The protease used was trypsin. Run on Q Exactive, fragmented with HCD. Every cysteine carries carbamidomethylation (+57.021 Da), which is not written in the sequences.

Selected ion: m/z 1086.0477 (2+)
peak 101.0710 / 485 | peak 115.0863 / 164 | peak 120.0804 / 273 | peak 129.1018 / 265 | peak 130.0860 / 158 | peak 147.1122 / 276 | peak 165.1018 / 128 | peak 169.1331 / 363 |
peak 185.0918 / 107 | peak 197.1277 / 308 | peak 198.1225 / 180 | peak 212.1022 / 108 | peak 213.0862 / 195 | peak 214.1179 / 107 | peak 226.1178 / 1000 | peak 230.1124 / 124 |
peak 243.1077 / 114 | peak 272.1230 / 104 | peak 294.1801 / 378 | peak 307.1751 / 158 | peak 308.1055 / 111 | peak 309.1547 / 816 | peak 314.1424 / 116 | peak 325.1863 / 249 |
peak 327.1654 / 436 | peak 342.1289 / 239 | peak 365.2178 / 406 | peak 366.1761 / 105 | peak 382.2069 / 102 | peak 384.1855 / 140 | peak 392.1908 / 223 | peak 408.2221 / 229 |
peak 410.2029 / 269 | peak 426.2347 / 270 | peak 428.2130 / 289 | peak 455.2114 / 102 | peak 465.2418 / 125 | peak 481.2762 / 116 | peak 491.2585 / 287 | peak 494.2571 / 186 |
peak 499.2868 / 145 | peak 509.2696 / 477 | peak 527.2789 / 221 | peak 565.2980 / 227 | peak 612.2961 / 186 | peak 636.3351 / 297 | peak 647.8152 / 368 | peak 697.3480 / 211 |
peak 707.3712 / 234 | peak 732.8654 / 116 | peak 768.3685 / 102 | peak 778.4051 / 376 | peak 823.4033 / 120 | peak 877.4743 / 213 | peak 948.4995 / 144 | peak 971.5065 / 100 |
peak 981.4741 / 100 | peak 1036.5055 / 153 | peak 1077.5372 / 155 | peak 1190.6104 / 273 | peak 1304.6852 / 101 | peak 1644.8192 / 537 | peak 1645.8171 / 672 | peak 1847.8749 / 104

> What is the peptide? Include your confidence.
VPQTTPDEINQAVAAAAEAFK (99%)

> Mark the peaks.
226.1178  internal PQ
309.1547  internal PQT-H2O
1645.8171  y16 isotope
1644.8192  y16
101.0710  immonium Q
509.2696  b5-H2O
327.1654  internal PQT
365.2178  y3
294.1801  y2
778.4051  y8
169.1331  a2
197.1277  b2
636.3351  y6
428.2130  internal PQTT
147.1122  y1
120.0804  immonium F
1190.6104  y12
426.2347  b4
129.1018  y1-H2O
325.1863  b3
342.1289  internal PDE
707.3712  y7
408.2221  b4-H2O
565.2980  y5
527.2789  b5
877.4743  y9
213.0862  internal PD
494.2571  y4
198.1225  internal PQ-CO
307.1751  b3-H2O
130.0860  y1-NH3
1077.5372  prec-NH3 2+
1036.5055  y20 2+
499.2868  a5
948.4995  y10
230.1124  internal QT
314.1424  internal NQA
243.1077  internal NQ
212.1022  internal QT-H2O
214.1179  internal AAA
185.0918  internal PD-CO
272.1230  internal AAE
455.2114  internal PDEI
981.4741  b9

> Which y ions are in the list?
y1, y2, y3, y4, y5, y6, y7, y8, y9, y10, y12, y16 and y20.

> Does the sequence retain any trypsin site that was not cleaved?
Zero.

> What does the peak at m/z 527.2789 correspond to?
You are looking at b5 at m/z 527.2789, which corresponds to the first 5 residues (VPQTT), charge 1+.

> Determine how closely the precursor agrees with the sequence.
theoretical_mz=1086.0526; error=-4.5 ppm.